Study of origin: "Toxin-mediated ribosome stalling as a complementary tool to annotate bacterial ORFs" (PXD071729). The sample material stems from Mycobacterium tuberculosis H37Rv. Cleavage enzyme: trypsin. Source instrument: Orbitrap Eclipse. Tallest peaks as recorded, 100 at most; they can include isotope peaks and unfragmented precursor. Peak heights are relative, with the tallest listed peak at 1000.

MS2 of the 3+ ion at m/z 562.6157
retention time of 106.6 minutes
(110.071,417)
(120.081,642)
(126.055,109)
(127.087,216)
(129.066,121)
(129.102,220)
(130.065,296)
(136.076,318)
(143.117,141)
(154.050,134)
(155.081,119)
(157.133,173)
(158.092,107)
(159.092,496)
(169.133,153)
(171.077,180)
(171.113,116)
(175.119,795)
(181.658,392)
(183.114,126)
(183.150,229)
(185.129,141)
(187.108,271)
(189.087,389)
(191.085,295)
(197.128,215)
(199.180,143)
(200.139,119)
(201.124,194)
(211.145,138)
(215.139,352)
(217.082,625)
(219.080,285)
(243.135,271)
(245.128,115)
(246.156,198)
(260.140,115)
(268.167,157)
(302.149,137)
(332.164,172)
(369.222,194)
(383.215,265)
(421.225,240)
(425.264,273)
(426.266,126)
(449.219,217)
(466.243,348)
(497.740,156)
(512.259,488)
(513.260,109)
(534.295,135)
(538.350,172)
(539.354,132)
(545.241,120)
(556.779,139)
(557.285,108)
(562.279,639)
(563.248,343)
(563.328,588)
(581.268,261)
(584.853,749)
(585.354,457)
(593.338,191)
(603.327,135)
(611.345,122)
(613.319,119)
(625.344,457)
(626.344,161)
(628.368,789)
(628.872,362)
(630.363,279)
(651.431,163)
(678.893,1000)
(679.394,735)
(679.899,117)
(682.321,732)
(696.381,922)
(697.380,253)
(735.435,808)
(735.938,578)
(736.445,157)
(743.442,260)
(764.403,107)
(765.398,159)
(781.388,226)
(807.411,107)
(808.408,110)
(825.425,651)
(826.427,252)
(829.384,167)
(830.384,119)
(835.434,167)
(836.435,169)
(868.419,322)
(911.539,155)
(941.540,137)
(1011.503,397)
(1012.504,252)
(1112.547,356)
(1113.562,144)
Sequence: M(ox)ALELTWEALEHAR 99%
Modifications: oxidation on M1; Chemical formula: C74H116N20O23S; Monoisotopic mass: 1684.8243 Da; Mass error: +0.6 ppm; Explained intensity: 30%; Backbone bonds with an ion: 12 of 13; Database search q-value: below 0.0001; Protein: Polyketide synthase Pks13 (pks13, I6X8D2); Location: 207-220; Taxon: Mycobacterium tuberculosis; Residues the ladder does not order: M1-A2
Assignments: 110.071 is Imm-H, 155.081 is b2-CH4SO, 158.092 is y1-NH3, 159.092 is Imm-W, 175.119 is y1, 191.085 is a2, 219.080 is b2, 246.156 is y2, 268.167 is b3-CH4SO, 332.164 is b3, 383.215 is y3, 497.740 is y8-NH3²⁺, 512.259 is y4, 513.260 is y4 13C, 556.779 is y9²⁺, 557.285 is y9²⁺ 13C, 611.345 is b6-CH4SO, 613.319 is y10²⁺, 625.344 is y5, 626.344 is y5 13C, 696.381 is y6, 697.380 is y6 13C, 807.411 is y7-H2O, 808.408 is y7-H2O 13C, 825.425 is y7, 826.427 is y7 13C, 1011.503 is y8, 1012.504 is y8 13C, 1112.547 is y9